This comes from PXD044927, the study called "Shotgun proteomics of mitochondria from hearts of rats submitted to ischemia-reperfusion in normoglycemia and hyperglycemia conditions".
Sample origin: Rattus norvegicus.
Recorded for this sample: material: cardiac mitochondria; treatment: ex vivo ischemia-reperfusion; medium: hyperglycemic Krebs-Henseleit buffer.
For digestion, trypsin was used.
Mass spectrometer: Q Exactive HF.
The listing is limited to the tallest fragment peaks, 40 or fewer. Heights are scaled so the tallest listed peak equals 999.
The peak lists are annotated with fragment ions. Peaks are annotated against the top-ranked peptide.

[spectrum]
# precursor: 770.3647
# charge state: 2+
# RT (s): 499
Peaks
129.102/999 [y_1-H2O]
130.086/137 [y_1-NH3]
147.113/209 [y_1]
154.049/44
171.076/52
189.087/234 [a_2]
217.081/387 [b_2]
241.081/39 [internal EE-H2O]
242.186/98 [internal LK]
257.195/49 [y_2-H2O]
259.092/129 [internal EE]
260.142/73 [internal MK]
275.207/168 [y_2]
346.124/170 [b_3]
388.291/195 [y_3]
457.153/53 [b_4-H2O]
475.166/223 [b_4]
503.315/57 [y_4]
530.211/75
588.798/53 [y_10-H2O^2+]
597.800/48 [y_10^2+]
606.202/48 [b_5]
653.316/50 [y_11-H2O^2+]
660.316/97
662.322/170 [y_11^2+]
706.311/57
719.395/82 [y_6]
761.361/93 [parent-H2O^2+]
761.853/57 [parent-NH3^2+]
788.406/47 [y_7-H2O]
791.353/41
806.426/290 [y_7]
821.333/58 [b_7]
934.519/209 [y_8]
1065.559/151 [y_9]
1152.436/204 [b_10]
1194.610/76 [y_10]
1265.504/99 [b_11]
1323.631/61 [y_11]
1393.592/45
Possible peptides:
1. SEEEMKSSEDLKK (99%)
Elemental formula: C62H106N16O27S | Error: +0.9 ppm | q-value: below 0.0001 | Taxon: Rattus norvegicus